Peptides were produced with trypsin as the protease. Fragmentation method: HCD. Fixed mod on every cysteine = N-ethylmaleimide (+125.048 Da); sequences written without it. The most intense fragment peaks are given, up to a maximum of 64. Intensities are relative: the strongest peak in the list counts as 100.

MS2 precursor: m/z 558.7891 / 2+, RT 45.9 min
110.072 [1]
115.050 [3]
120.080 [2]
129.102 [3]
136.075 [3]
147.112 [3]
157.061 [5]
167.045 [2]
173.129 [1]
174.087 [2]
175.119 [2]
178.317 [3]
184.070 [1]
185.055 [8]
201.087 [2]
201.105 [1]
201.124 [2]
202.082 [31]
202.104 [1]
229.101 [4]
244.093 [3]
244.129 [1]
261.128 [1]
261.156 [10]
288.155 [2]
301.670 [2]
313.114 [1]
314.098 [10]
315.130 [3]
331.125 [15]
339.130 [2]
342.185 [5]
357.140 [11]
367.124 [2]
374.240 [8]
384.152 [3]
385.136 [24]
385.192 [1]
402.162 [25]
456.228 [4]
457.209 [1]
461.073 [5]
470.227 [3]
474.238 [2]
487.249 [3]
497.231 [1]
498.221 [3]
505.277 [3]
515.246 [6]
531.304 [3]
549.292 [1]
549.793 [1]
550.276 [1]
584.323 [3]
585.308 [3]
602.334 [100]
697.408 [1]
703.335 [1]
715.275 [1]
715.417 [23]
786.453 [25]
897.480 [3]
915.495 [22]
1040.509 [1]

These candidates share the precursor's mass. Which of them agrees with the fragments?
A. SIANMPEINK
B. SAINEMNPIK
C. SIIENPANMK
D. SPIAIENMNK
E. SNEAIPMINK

Candidate E, SNEAIPMINK. Matched b and y fragment ions: 4 for A, 4 for B, 2 for C, 2 for D and 13 for E.

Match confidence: 99%
Matched peaks:
y1-H2O: 129.102
y1: 147.112
a2: 174.087
b2-H2O: 184.070
b2-NH3: 185.055
int EA: 201.087
int PM-CO: 201.105
b2: 202.082
int PM: 229.101
int NE: 244.093
y2-NH3: 244.129
y2: 261.156
y5++: 301.670
b3-H2O: 313.114
b3-NH3: 314.098
int NEA: 315.130
b3: 331.125
int IPM: 342.185
y3: 374.240
b4-H2O: 384.152
b4-NH3: 385.136
b4: 402.162
int PMIN: 456.228
a5: 487.249
b5-H2O: 497.231
b5-NH3: 498.221
y4: 505.277
b5: 515.246
precursor-NH3++: 550.276
y5-NH3: 585.308
y5: 602.334
y6: 715.417
y7: 786.453
y8-H2O: 897.480
y8: 915.495